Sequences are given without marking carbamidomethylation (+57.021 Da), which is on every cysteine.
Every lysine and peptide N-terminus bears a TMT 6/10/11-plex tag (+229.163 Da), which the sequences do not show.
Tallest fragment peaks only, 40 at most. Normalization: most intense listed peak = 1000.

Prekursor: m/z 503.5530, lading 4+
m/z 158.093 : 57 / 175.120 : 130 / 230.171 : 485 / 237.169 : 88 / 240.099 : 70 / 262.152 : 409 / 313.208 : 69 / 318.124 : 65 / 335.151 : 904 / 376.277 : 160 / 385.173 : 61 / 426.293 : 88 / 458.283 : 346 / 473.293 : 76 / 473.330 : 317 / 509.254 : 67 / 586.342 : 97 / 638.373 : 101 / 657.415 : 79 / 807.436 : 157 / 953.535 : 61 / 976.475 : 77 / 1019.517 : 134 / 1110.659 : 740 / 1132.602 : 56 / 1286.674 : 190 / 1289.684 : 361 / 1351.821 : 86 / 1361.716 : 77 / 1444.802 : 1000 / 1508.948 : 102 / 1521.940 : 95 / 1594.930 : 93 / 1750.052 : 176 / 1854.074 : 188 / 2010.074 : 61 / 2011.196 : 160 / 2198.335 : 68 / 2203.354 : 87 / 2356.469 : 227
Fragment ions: y1 +R at 175.12; y2 +S at 262.15; b2 +LD at 458.28; b7 at 1521.94; b9 +LD at 1750.05; y1-NH3 at 158.09; precursor at 2011.20; intact tag at 230.17
Ranking:
  LDKPHKDLDSR 90%
PTMs: only the fixed ones; Elemental formula: C80[13C]12H154N21[15N]3O25; Theoretical neutral mass: 2010.1831 Da; Precursor error: -0.1 ppm; Bonds covered: 4 of 10; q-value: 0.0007; Source protein: Zinc finger MYM-type protein 4 (ZMYM4, Q5VZL5); Protein positions: 183-193; Order taken from the database: L1-D2, K3-D7, L8-D9

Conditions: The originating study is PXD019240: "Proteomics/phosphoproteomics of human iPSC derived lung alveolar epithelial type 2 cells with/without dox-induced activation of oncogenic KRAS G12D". The sample was prepared from Homo sapiens. The peptides come from proteins digested with trypsin. Run on Q Exactive HF-X. Fragment peaks have been charge-reduced to 1+ wherever their charge could be determined.